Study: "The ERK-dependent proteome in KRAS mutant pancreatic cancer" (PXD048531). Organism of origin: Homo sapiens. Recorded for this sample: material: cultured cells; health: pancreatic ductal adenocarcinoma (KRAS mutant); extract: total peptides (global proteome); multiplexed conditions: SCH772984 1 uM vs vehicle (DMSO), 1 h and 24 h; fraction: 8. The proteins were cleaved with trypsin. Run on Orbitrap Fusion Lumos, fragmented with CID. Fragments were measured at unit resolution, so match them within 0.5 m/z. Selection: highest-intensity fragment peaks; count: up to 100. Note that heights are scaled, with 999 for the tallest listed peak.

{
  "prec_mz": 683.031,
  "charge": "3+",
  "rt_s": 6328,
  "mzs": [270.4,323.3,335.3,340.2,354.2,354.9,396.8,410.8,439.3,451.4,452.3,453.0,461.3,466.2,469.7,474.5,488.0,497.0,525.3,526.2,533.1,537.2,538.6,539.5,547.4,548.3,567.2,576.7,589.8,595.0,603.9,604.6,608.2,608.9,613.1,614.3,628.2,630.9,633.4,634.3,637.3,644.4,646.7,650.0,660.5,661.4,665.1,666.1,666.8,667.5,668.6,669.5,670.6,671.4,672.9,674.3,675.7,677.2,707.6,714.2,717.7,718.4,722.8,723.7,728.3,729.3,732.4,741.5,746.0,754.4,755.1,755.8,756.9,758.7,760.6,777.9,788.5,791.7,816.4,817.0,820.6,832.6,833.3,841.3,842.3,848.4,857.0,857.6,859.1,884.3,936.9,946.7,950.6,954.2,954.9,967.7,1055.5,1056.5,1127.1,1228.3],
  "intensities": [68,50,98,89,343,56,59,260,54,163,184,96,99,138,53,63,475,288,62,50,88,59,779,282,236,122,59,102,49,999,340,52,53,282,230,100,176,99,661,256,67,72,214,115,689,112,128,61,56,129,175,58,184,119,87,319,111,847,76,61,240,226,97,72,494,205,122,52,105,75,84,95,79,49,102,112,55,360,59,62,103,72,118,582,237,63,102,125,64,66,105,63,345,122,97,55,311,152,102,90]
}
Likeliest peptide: [TMTpro]-PHPAITATLLDFMC[Carbamidomethyl]R
Assignment confidence: almost certain
Other contenders: none found
Modified residues: a TMTpro tag on the N-terminus and carbamidomethylation on C14
Formula: C85[13C]7H148N22[15N]2O24S2
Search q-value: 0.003
Source protein: Integrator complex subunit 3 (INTS3, Q68E01)
Neutral mass: 2046.071 Da
Order taken from the database: P1-H2, P3-A4
Peaks accounted for:
- y2, 335.3
- b4(2+), 354.2
- b5(2+), 410.8
- b6(2+), 461.3
- y3, 466.2
- b7-H2O(2+), 488.0
- b7(2+), 497.0
- b8(2+), 547.4
- b9-H2O(2+), 595.0
- b9(2+), 603.9
- y4, 613.1
- b10(2+), 660.5
- parent-H2O(3+), 677.2
- y5, 728.3
- y5 M+1, 729.3
- y13-H2O(2+), 746.0
- y13(2+), 755.1
- b12(2+), 791.7
- b5, 820.6
- y6, 841.3
- y6 M+1, 842.3
- b13(2+), 857.0
- b14(2+), 936.9
- y8, 1055.5
- y8 M+1, 1056.5